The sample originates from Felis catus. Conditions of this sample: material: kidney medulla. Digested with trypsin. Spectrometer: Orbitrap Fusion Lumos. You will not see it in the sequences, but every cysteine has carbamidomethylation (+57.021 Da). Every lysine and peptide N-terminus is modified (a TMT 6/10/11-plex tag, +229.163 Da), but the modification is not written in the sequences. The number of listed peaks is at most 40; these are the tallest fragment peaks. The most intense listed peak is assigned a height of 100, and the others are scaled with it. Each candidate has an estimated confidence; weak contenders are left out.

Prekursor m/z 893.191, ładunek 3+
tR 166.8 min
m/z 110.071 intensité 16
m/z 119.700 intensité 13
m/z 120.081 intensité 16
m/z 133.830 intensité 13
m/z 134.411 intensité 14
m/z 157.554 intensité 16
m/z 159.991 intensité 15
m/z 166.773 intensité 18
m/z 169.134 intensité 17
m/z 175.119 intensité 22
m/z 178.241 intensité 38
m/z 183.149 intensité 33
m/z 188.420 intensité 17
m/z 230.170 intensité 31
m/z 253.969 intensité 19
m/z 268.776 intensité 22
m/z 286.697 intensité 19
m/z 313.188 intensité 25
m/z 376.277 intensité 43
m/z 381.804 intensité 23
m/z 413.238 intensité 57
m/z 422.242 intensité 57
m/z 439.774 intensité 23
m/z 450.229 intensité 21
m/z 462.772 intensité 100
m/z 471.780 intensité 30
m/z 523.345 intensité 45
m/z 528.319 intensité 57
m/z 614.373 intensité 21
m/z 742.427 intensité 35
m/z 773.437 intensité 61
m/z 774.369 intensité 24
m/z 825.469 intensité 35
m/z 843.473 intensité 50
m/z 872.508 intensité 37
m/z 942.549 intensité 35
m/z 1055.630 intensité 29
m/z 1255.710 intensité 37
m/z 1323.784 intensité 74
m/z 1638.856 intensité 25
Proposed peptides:
- EALAQTVLAEVPIQLVSYFK: confident
Elemental formula: C120[13C]8H207N25[15N]2O34
Calculated mass: 2676.5508 Da
Intensity explained: 49%
From protein: C2 domain-containing protein (CPNE1, A0ABI7ZVQ2)
Species: Felis catus
Fragment annotation: 376.277 y1+; 523.345 y2+; 773.437 y4+; 872.508 y5+; 1323.784 y9+; 614.373 b4+; 742.427 b5+; 843.473 b6+; 942.549 b7+; 1055.630 b8+; 1255.710 b10+; 825.469 b6-H2O+; 313.188 LAQ internal; 413.238 VLAE internal; 120.081 imm F; 230.170 intact tag